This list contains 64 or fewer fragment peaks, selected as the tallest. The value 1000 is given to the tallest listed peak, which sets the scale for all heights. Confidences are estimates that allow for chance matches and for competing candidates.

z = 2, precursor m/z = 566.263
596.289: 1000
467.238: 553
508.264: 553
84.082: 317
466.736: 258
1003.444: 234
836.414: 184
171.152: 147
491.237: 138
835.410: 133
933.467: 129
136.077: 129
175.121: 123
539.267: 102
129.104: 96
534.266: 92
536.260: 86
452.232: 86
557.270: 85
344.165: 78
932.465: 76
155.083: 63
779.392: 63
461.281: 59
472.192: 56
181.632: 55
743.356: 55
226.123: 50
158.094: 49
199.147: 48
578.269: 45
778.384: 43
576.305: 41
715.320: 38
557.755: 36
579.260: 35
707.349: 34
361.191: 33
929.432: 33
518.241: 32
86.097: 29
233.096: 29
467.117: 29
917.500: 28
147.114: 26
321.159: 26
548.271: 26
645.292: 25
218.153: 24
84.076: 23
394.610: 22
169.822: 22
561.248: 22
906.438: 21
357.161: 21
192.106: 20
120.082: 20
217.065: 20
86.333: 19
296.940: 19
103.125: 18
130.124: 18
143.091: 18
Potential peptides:
- KD(-h2o)YFGSGGYR, probability 0.90
Monoisotopic mass: 1130.5145 Da; Bond coverage: 7 of 9; Precursor neutral mass: 1130.511 Da; Order taken from the database: G7-Y9
Assigned peaks:
mz,ion
596.289,y6+
508.264,a4+
84.082,K-NH3 immonium
1003.444,y9+
136.077,Y immonium
175.121,y1+
539.267,y5+
536.260,b4+
452.232,y4+
557.270,parent-H2O++
743.356,y7+
226.123,b2+
158.094,y1-NH3+
557.755,parent-NH3++
579.260,y6-NH3+
361.191,a3+
321.159,y2-NH3+
120.082,F immonium

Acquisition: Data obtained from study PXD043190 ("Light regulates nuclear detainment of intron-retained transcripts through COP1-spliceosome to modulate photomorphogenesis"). The sample was obtained from Arabidopsis thaliana. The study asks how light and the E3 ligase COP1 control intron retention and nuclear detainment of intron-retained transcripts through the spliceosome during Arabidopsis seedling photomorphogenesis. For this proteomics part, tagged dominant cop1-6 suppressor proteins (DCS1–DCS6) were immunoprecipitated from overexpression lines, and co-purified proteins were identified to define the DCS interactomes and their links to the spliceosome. Experimental condition: genotype: DCS2 overexpression (YFP tag); treatment: immunoprecipitation bait DCS2 (YFP tag). Proteolysis was carried out with trypsin. Run on Orbitrap Fusion, fragmented with HCD.